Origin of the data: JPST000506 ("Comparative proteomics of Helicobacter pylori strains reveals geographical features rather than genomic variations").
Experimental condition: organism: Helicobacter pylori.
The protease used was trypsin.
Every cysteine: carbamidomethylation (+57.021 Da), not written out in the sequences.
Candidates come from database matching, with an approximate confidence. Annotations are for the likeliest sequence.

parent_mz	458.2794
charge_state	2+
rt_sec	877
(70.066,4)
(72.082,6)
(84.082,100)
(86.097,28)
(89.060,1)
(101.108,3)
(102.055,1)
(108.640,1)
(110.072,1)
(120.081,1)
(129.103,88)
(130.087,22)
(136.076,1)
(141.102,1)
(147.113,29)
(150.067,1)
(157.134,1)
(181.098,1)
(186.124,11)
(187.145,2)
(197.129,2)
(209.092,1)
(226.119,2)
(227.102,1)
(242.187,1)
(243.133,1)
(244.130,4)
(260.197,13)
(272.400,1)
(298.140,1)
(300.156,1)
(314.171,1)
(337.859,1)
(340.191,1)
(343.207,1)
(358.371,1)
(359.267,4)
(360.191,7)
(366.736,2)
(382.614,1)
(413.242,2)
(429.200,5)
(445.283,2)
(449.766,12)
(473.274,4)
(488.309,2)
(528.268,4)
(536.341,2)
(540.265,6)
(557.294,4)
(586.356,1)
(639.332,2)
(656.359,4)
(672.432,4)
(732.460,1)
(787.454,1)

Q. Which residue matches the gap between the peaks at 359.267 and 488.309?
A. Gap: 129.042 | Match: glutamate (E) | Residue mass: 129.043

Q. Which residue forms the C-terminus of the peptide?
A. Residue: lysine (K).

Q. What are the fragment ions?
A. 147.113 y1 +K | 260.197 y2 +I | 359.267 y3 +V | 488.309 y4 +E | 672.432 y6 +AL | 787.454 y7 +D | 244.130 b2 +KD | 557.294 b5 +ALE | 656.359 b6 +V | 129.103 y1-18 | 130.087 y1-17 | 242.187 y2-18 | 226.119 b2-18 | 227.102 b2-17 | 298.140 b3-17 | 540.265 b5-17 | 639.332 b6-17 | 101.108 a1 | 449.766 prec-17^2 | 300.156 internal DAL | 314.171 internal ALE | 413.242 internal ALEV | 429.200 internal DALE | 72.082 imm V | 84.082 imm K-17 | 86.097 imm L/I | 102.055 imm E

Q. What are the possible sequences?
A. KDALEVIK
Probability: 99%

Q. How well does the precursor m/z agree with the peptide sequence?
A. Against the calculated m/z of 458.2791, the error is +0.6 ppm.

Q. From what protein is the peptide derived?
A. Amino acid binding protein (cjaA, Q9RNF9, Helicobacter pylori), residues 42 to 49; it is shared, with other genes numbering 37.